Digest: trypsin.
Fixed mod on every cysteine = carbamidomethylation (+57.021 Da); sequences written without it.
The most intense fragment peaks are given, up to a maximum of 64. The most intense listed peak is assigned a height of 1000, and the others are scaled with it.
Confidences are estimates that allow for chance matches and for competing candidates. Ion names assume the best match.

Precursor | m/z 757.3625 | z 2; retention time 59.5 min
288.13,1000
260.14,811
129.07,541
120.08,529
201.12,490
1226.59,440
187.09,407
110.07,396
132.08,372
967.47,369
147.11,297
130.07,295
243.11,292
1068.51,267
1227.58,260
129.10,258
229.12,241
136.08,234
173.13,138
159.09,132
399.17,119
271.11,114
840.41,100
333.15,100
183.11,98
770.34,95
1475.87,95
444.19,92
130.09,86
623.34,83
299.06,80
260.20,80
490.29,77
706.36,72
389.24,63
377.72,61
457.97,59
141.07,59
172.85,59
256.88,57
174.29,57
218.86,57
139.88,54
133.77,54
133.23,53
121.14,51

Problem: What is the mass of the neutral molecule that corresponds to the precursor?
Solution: The expression (m/z − 1.00728) × 2 evaluates to 1512.710 Da.

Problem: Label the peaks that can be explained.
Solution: 147.11: y1, 389.24: y3, 490.29: y4, 706.36: y6, 967.47: y8, 1068.51: y9, 1226.59: y11, 288.13: b2, 129.10: y1-H2O, 130.09: y1-NH3, 260.14: a2, 120.08: immonium F, 159.09: immonium W

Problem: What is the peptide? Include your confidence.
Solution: TWSATFNDTTLEK (98%)

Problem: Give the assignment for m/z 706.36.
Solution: At m/z 706.36: y6, corresponding to the last 6 residues (DTTLEK), charge 1+.